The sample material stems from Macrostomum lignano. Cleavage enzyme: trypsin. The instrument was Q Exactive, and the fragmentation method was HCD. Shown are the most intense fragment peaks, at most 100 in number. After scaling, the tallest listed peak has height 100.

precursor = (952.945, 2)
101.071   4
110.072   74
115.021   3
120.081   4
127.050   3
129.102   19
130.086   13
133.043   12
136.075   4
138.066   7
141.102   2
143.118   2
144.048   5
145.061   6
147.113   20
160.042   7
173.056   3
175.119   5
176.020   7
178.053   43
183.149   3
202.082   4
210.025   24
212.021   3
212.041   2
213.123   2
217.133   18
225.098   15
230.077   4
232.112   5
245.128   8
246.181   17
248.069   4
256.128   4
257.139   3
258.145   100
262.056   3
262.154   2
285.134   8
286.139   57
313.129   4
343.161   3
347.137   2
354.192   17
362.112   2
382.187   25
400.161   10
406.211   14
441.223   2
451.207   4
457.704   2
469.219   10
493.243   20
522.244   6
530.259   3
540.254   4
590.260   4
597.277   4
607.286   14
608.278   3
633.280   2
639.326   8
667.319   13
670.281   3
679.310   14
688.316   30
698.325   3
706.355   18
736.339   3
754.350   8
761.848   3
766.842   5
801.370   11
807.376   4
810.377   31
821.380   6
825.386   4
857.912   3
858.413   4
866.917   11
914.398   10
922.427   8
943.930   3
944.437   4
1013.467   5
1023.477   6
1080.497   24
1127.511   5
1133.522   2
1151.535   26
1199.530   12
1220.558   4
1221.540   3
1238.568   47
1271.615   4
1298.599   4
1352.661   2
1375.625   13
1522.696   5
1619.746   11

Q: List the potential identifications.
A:
  (+57.02)-DLPFHSAGTTDVNSC(+57.02)VK | 85%
  D(+57.02)LPFHSAGTTDVNSC(+57.02)VK | 5%

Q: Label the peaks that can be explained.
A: 110.072 H immonium, 120.081 F immonium, 129.102 y1-H2O, 130.086 y1-NH3, 133.043 C(cam) immonium, 145.061 a1, 147.113 y1, 173.056 b1, 202.082 int(NS), 217.133 int(PF-CO), 225.098 int(HS), 245.128 int(PF), 246.181 y2, 248.069 int(SC(+57.02)), 257.139 int(FH-CO), 258.145 a2, 285.134 int(FH), 286.139 b2, 347.137 int(SC(+57.02)V), 362.112 int(NSC(+57.02)), 382.187 int(PFH), 406.211 y3, 469.219 int(PFHS), 493.243 y4, 530.259 b4, 540.254 int(PFHSA), 590.260 y5-NH3, 597.277 int(PFHSAG), 607.286 y5, 639.326 a5, 667.319 b5, 679.310 y13-H2O++, 688.316 y13++, 706.355 y6, 736.339 b6-H2O, 754.350 b6, 761.848 y14++, 801.370 y15-H2O++, 807.376 b7-H2O, 810.377 y15++, 821.380 y7, 825.386 b7, 857.912 y16-H2O++, 858.413 y16-NH3++, 866.917 y16++, 922.427 y8, 943.930 prec-H2O++, 944.437 prec-NH3++, 1023.477 y9, 1080.497 y10, 1133.522 y11-H2O, 1151.535 y11, 1199.530 b11, 1220.558 y12-H2O, 1221.540 y12-NH3, 1238.568 y12, 1298.599 b12, 1375.625 y13, 1522.696 y14, 1619.746 y15

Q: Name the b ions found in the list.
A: b1, b2, b4, b5, b6, b7, b11 and b12.

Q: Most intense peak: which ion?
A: The ion a2 accounts for m/z 258.145: the first 2 residues (DL), charge 1+, minus CO.

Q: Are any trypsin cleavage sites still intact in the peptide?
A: Zero missed sites.

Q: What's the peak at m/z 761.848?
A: Ion y14++ is the peak at m/z 761.848: the last 14 residues (FHSAGTTDVNSCVK), charge 2+.